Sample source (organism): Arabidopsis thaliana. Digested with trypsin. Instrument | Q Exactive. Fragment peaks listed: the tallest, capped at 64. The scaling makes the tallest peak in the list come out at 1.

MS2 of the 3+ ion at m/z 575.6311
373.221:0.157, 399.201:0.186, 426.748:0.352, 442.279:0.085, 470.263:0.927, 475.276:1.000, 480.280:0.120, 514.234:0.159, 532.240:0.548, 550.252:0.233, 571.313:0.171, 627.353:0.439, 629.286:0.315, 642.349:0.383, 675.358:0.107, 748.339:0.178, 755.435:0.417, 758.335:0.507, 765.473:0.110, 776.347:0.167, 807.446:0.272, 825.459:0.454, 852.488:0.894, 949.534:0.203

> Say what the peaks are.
[(470.263, "y4"), (571.313, "y5"), (642.349, "y6"), (755.435, "y7"), (852.488, "y8"), (426.748, "y8++"), (949.534, "y9"), (475.276, "y9++"), (550.252, "b4"), (776.347, "b6"), (532.240, "b4-H2O"), (758.335, "b6-H2O")]

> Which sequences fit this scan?
1. EEKYPEPPLATPPEK (secure)

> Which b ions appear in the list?
b4 and b6.

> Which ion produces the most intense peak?
m/z 475.276 is y9++: the last 9 residues (PPLATPPEK), charge 2+.